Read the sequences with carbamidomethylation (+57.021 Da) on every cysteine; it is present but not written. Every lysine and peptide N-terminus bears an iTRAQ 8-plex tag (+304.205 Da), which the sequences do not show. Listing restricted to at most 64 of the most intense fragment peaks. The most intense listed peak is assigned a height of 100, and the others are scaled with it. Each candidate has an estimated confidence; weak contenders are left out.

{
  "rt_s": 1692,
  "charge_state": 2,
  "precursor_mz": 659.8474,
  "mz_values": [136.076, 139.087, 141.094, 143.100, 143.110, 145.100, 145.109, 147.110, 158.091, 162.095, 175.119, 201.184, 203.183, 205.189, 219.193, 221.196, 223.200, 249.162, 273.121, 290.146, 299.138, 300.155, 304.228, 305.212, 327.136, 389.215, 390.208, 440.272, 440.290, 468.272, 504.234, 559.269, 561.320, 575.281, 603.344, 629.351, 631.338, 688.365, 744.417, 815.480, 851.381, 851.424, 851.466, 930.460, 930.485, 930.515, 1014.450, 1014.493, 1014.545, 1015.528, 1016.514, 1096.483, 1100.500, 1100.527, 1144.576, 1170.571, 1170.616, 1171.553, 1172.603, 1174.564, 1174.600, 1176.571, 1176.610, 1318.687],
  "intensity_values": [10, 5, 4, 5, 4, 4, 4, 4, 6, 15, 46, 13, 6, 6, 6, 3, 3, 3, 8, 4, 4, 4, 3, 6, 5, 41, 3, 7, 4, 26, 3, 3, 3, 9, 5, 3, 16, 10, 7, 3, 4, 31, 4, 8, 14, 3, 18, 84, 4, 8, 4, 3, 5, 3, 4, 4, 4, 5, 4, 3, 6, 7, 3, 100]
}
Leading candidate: YYLADVDR
Probability correct: 0.99
Mods: only the fixed ones; Monoisotopic mass: 1317.6872 Da; Cleavages seen: 7 of 7; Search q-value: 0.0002; Neutral mass: 1317.680 Da
Assignments: 175.119 (y1 +R), 290.146 (y2 +D), 389.215 (y3 +V), 504.234 (y4 +D), 575.281 (y5 +A), 688.365 (y6 +L), 851.424 (y7 +Y), 468.272 (b1 +Y), 631.338 (b2 +Y), 744.417 (b3 +L), 930.485 (b5 +AD), 1144.576 (b7 +VD), 158.091 (y1-NH3), 273.121 (y2-NH3), 440.272 (a1), 603.344 (a2), 1318.687 (prec), 300.155 (int(LAD)), 136.076 (imm Y), 305.212 (tag ion)

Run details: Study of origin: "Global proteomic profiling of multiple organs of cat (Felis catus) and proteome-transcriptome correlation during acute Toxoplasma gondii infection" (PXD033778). Source species: Felis catus. Experimental condition: time: 7 days post-infection. Proteolysis was carried out with trypsin. These spectra were measured on TripleTOF 5600.